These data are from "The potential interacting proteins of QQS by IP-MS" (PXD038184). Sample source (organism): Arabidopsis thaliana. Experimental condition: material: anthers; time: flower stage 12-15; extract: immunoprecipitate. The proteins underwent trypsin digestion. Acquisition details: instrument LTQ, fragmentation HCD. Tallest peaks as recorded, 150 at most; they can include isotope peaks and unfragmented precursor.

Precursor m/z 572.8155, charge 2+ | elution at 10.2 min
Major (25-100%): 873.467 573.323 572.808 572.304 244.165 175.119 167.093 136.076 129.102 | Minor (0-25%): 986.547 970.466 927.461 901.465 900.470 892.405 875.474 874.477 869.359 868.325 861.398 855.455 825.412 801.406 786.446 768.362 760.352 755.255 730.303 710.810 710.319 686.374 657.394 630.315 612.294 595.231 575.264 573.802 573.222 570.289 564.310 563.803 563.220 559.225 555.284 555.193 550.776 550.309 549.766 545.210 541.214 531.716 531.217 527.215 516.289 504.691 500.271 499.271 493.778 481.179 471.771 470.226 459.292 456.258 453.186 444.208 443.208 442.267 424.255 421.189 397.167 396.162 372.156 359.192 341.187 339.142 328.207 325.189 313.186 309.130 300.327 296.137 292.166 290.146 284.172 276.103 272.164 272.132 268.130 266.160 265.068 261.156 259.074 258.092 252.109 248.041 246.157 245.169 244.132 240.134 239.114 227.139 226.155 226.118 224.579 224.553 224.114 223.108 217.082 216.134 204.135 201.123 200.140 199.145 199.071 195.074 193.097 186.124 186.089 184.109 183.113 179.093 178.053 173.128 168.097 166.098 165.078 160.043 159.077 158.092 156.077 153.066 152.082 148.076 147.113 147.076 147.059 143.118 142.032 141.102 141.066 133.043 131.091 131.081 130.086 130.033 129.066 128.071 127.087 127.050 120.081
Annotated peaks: 129.102 is y1-H2O, 130.086 is y1-NH3, 131.081 is a1, 131.091 is y1-NH3 M+1, 147.113 is y1, 159.077 is b1, 226.155 is y2-H2O, 227.139 is y2-NH3, 244.165 is y2, 245.169 is y2 M+1, 272.164 is b2, 313.186 is int SKP, 341.187 is b3-H2O, 359.192 is b3, 424.255 is y4-H2O, 442.267 is y4, 470.226 is b4-H2O, 493.778 is y9++, 563.803 is prec-H2O++, 564.310 is prec-H2O++ M+1, 575.264 is b5, 657.394 is y6, 786.446 is y7, 855.455 is y8-H2O, 873.467 is y8, 874.477 is y8 M+1, 875.474 is y8 M+2, 986.547 is y9
Sequence: (cam)-TLSESKPTPK - 85%
Mods: carbamidomethylation on the N-terminus; Molecular formula: C49H85N13O18; Calculated mass: 1143.6136 Da; Matched intensity: 32%; Residues whose order the peaks leave open: P7-T8